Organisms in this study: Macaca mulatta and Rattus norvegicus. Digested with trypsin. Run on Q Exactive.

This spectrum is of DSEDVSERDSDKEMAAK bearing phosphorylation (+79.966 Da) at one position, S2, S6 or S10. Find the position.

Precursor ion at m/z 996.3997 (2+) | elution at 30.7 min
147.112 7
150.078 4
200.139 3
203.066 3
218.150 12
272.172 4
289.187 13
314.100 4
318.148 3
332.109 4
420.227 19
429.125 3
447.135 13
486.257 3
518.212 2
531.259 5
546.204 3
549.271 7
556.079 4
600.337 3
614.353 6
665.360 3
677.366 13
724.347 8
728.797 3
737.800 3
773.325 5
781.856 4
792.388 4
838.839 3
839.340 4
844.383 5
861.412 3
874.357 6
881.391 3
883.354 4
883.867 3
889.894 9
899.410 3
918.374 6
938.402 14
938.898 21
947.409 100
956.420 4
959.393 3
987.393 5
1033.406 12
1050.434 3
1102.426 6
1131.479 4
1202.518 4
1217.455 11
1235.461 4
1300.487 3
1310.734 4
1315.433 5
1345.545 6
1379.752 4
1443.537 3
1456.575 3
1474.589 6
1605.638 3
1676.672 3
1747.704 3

What is seen for b8 at 918.374, y8 at 959.393 and b9 at 1033.406 fits S10 and does not fit S6. Compatible with b4 at 447.135, b8 at 918.374 and b9 at 1033.406: S10. Not compatible: S2. The site is S10, that is, DSEDVSERDS(ph)DKEMAAK.

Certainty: near certain
Labelled peaks: 147.112: y1, 200.139: y2-H2O, 203.066: b2, 218.150: y2, 289.187: y3, 314.100: b3-H2O, 332.109: b3, 420.227: y4, 429.125: b4-H2O, 447.135: b4, 518.212: a5, 531.259: y5-H2O, 546.204: b5, 549.271: y5, 677.366: y6, 724.347: y13-H3PO4²⁺, 737.800: b13-H3PO4²⁺, 773.325: y13²⁺, 781.856: y14-H3PO4²⁺, 792.388: y7, 838.839: b15-H3PO4²⁺, 839.340: b15-H3PO4²⁺+i, 861.412: y8-H3PO4, 874.357: b16-H3PO4²⁺, 889.894: y16-H3PO4²⁺, 918.374: b8, 947.409: prec-H3PO4²⁺, 959.393: y8, 987.393: prec-H2O²⁺, 1033.406: b9, 1102.426: b10-H3PO4, 1217.455: b11-H3PO4, 1315.433: b11, 1345.545: b12-H3PO4, 1443.537: b12, 1474.589: b13-H3PO4, 1605.638: b14-H3PO4, 1676.672: b15-H3PO4, 1747.704: b16-H3PO4